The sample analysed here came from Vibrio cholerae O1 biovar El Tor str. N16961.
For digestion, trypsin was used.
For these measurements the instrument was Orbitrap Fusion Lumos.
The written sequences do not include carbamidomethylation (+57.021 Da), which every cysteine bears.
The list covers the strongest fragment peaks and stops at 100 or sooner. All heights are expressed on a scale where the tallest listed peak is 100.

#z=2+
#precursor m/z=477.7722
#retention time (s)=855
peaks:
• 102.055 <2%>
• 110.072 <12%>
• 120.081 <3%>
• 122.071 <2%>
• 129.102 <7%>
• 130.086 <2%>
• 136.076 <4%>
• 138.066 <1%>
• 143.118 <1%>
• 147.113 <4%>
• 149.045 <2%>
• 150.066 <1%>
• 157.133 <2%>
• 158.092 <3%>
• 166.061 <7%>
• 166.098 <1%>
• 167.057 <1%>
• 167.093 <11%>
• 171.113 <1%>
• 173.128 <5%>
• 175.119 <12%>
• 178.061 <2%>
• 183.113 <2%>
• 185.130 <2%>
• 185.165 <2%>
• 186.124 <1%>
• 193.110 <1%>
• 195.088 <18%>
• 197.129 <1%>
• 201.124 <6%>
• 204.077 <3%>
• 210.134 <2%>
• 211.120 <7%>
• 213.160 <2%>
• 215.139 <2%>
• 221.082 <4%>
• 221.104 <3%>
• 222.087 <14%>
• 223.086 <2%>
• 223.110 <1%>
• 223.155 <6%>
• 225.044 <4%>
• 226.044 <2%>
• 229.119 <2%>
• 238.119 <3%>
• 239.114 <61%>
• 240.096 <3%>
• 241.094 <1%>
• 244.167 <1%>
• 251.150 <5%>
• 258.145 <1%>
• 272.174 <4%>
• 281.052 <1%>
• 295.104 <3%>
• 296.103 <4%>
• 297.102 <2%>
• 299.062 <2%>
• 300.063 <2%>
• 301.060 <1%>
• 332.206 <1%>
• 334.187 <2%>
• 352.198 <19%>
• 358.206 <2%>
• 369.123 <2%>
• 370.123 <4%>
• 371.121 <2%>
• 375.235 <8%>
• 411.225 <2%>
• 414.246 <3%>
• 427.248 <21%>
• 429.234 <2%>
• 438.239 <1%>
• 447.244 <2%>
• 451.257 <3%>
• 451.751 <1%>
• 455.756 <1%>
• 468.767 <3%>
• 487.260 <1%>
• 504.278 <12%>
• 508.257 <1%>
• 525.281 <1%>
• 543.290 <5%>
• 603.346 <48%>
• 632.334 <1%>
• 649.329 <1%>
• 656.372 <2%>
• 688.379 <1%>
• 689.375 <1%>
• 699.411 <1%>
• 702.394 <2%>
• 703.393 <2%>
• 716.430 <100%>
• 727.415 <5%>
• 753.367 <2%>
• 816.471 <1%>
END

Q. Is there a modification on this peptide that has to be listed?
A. No, none.

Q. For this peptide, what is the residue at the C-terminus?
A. Arginine [R].

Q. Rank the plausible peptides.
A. THLVESIR (near certain)

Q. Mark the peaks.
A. 175.12 [y1], 375.24 [y3], 504.28 [y4], 603.35 [y5], 716.43 [y6], 427.25 [y7 2+], 239.11 [b2], 352.20 [b3], 158.09 [y1-NH3], 358.21 [y3-NH3], 699.41 [y6-NH3], 221.10 [b2-H2O], 334.19 [b3-H2O], 649.33 [b6-H2O], 211.12 [a2], 468.77 [precursor-H2O 2+], 173.13 [int. SI-CO], 183.11 [int. SI-H2O], 185.17 [int. LV-CO], 201.12 [int. SI], 213.16 [int. LV], 223.16 [int. HL-CO], 251.15 [int. HL], 429.23 [int. LVES], 102.06 [immonium E], 110.07 [immonium H]
Probable second peptide in the scan: EVAIEAAPR, charge 2, m/z 478.26; its peaks: 229.12 [b2], 272.17 [y2], 414.25 [y4], 543.29 [y5], 656.37 [y6], 727.42 [y7]